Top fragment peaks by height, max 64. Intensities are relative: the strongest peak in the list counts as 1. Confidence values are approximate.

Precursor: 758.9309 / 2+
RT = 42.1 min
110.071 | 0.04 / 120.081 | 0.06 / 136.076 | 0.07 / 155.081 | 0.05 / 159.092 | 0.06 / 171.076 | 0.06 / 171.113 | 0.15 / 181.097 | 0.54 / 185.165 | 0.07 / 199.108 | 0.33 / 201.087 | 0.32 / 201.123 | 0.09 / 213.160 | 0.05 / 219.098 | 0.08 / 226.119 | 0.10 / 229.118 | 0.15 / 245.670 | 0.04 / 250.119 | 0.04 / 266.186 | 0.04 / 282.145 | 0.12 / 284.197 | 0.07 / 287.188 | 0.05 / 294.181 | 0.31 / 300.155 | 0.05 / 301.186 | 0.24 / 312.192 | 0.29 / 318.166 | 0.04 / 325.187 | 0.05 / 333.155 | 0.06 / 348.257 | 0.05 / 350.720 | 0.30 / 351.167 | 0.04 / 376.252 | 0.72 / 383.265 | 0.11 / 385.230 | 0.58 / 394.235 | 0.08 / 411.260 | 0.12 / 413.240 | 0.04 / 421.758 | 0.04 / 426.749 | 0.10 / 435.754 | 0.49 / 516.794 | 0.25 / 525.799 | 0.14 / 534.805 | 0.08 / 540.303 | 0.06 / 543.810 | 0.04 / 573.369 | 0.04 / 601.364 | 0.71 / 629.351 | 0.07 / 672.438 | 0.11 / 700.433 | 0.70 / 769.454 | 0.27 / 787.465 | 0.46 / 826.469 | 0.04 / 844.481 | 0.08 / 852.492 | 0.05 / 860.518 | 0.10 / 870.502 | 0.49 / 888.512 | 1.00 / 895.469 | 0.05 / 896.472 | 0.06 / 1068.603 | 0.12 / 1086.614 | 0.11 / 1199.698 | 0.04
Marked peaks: 219.098 -> y2, 318.166 -> y3, 629.351 -> y6, 376.252 -> b1, 601.364 -> b3, 700.433 -> b4, 787.465 -> b5, 888.512 -> b6, 1086.614 -> b8, 1199.698 -> b9, 201.087 -> y2-H2O, 300.155 -> y3-H2O, 413.240 -> y4-H2O, 769.454 -> b5-H2O, 870.502 -> b6-H2O, 1068.603 -> b8-H2O, 348.257 -> a1, 573.369 -> a3, 672.438 -> a4, 860.518 -> a6, 171.113 -> int TP-CO, 181.097 -> int TP-H2O, 185.165 -> int LV-CO, 199.108 -> int TP, 201.123 -> int VE-CO, 213.160 -> int LV, 226.119 -> int PQ, 229.118 -> int VE, 294.181 -> int PTL-H2O, 312.192 -> int PTL, 325.187 -> int PQV, 411.260 -> int PTLV, 540.303 -> int PTLVE
Interpretation: (tmtpro)-APQVSTPTLVEA [0.99]
Modifications: a TMTpro tag on the N-terminus; Mass error: +0.2 ppm; Matched intensity: 69%; Bonds covered: 8 of 11; Source protein: Albumin (Alb, P07724); Protein's organism: Mus musculus

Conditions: Species of origin: Mus musculus. The sample: extract: streptavidin-enriched biotinylated proteins; fraction: fraction 4. Enzymatic digestion was performed using trypsin. The fragments were produced by HCD.